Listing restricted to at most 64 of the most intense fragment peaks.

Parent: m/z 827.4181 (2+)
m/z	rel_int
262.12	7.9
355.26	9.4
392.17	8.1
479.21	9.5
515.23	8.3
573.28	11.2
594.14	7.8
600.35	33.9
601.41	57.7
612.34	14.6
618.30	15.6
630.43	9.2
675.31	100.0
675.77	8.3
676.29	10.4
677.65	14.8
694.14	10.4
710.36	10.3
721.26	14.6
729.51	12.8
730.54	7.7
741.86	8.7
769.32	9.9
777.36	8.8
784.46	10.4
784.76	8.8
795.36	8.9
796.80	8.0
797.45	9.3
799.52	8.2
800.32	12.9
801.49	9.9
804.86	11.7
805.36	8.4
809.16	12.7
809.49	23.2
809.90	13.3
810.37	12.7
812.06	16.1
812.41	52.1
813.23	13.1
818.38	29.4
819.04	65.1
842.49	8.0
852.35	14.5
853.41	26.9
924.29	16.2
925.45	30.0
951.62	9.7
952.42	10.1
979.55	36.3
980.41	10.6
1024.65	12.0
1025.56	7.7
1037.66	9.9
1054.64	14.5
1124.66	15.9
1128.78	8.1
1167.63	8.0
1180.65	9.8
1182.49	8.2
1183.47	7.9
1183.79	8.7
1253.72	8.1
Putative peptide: VISTAGSLLHGPEGC[+57.0215]R (99%)
Modifications: carbamidomethylation on C15
Elemental formula: C69H116N22O23S
Precursor error: -5.3 ppm
Cleavages seen: 7 of 15
From protein: Thioredoxin domain-containing protein (AB1Y20_008877, A0AB34IV45)
Measured neutral mass: 1652.822 Da
Stretches of unproven order: V1-T4, G6-L8, P12-E13, G14-R16
Fragment annotation: 392.17 -> y3 +GC[+57.0215]R, 618.30 -> y5 +PE, 675.31 -> y6 +G, 812.41 -> y7 +H, 925.45 -> y8 +L, 1182.49 -> y11 +GSL, 1253.72 -> y12 +A, 729.51 -> b8, 842.49 -> b9 +L, 979.55 -> b10 +H, 795.36 -> y7-NH3, 951.62 -> a10, 818.38 -> precursor-H2O 2+, 730.54 -> b8 M+1, 813.23 -> y7 M+1, 980.41 -> b10 M+1

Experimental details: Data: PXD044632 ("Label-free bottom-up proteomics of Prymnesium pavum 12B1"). The sample derives from Prymnesium parvum. Recorded for this sample: strain: 12B1; material: lyophilized cell pellet; extract: tryptic peptides (urea/SDS lysate). Enzyme: trypsin. Instrument = Orbitrap Fusion; fragmentation = CID. Fragment m/z values are accurate only to about 0.5.